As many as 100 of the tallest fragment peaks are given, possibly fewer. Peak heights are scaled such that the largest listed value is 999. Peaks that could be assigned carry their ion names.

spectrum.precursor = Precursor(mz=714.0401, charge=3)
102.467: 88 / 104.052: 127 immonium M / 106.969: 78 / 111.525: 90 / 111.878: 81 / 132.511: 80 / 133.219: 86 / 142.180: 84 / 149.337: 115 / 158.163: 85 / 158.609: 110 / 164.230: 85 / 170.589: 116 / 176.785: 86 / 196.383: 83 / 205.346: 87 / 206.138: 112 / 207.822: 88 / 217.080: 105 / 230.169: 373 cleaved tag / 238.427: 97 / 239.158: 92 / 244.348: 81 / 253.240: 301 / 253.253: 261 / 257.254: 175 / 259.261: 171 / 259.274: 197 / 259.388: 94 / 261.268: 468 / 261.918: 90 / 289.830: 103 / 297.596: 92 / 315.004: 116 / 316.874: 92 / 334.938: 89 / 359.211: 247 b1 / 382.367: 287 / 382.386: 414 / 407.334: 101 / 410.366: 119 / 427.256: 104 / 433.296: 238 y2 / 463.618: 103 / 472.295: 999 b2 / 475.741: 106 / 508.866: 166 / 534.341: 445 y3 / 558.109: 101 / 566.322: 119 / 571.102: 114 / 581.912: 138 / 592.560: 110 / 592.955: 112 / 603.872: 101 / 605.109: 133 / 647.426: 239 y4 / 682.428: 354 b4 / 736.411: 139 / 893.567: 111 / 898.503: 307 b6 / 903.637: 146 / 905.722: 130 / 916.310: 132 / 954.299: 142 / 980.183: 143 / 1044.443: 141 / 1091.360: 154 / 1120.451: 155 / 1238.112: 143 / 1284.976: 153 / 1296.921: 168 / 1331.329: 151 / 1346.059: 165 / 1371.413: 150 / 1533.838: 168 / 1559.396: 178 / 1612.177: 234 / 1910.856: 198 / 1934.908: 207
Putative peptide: (+229.16)-ELPITDAMDMM(+15.99)LTGK(+229.16) (very low); alternatively (+229.16)-ELPITDAMDM(+15.99)MLTGK(+229.16) (very low); alternatively (+229.16)-ELPITDAM(+15.99)DMMLTGK(+229.16) (very low)
Source protein: Trifunctional enzyme subunit alpha, mitochondrial (MGAL_10B033388, A0A8B6CMG1); Protein positions: 190-204; Organism: Mytilus galloprovincialis; Observed mass: 2139.098 Da

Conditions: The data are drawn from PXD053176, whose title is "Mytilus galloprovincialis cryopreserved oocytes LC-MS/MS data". The specimen is from Mytilus galloprovincialis. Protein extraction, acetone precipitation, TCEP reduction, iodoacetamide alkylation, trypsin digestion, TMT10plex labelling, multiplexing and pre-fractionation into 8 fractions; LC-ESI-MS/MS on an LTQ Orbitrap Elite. Experimental condition: material: oocytes; multiplexed conditions: seawater control, DMSO 1.5 M, ethylene glycol 1.5 M, each cryoprotectant with flash freezing or monitored slow freezing; fraction: 5. Protease: trypsin. Instrument: LTQ Orbitrap Elite.